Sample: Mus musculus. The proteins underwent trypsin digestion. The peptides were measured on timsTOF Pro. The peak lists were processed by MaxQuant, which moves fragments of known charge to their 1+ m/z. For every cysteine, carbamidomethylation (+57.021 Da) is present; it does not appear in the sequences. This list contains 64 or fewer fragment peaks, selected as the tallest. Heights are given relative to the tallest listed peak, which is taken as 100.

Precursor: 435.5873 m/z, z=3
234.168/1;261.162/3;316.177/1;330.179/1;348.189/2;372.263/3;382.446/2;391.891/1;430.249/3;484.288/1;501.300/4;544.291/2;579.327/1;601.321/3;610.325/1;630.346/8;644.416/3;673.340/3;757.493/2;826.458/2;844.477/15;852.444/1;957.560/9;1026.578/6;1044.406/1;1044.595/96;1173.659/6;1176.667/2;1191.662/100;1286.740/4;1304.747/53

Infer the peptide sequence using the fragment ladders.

Precursor m/z 435.5873, charge 3+, neutral mass 1303.740 Da.

y series, read from the C-terminus, beginning at water plus a proton (19.018):
y(n) 372.263: +353.245 = residues not identified by this step
y(n) 501.300: +129.037 = E
y(n) 630.346: +129.046 = E
y(n) 844.477: +214.131 = a gap that fits L/I + T (order open)
y(n) 957.560: +113.083 = L/I
y(n) 1044.595: +87.035 = S
y(n) 1191.662: +147.067 = F
Interval from the last y ion to the full peptide (MH+): 113.09 = L/I

The b-ion series, read from the N-terminus, with a start of 1.007 (one proton):
b2 261.162: +260.155 = a gap that fits F + L/I (order open)
b3 348.189: +87.027 = S

Together the steps give LFSL<gap 214.131>EE<gap 353.245>, with each open stretch written as its mass. L is written for L/I.

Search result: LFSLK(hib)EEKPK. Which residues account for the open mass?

- K(hib): calculated 214.132, observed 214.131
- KPK: calculated 353.243, observed 353.245
Whole peptide: calculated 1303.739 Da, measured 1303.740.

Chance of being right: 0.90
Fragment ions: y3 (372.263), y4 (501.300), y5 (630.346), y6 (844.477), y7 (957.560), y8 (1044.595), y9 (1191.662), b2 (261.162), b3 (348.189), y6-H2O (826.458), y8-H2O (1026.578), y9-H2O (1173.659), b3-H2O (330.179), parent (1304.747), internal K(hib)EEK (601.321)